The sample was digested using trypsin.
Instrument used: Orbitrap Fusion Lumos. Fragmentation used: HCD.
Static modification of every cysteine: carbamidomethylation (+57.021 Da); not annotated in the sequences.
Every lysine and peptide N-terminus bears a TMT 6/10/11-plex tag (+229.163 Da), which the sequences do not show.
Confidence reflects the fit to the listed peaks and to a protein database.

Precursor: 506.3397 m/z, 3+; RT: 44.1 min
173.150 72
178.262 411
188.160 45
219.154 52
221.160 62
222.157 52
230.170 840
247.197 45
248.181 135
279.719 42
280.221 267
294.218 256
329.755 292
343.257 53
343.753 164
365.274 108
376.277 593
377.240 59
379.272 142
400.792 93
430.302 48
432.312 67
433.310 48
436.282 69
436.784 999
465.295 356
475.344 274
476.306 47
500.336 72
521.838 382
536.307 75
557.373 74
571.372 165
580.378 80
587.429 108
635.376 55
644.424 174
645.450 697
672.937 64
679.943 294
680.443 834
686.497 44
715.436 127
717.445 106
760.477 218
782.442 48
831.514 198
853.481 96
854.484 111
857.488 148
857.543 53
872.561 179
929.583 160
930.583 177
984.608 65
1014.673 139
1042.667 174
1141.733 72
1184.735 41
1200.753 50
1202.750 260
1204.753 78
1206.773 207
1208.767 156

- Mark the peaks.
  y(1)+: 376.277
y(2)+: 475.344
y(4)+: 645.450
y(5)+: 760.477
y(6)+: 831.514
y(7)+: 930.583
b(1)+: 587.429
b(1)++: 294.218
b(2)+: 686.497
b(2)++: 343.753
b(3)++: 379.272
b(4)+: 872.561
b(4)++: 436.784
b(5)+: 929.583
b(5)++: 465.295
b(6)+: 1042.667
b(6)++: 521.838
b(7)+: 1141.733
b(7)++: 571.372
a(6)+: 1014.673
parent-H2O+++: 500.336
intact tag: 230.170

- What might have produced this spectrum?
  KVADGLVK, probability 0.99

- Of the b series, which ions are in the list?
  b1, b2, b3, b4, b5, b6 and b7.

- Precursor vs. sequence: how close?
  Taking 506.3392 as the calculated m/z, the error equals +1.0 ppm.

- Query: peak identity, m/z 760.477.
  m/z 760.477 is due to y(5)+, that is, the last 5 residues (DGLVK), charge 1+.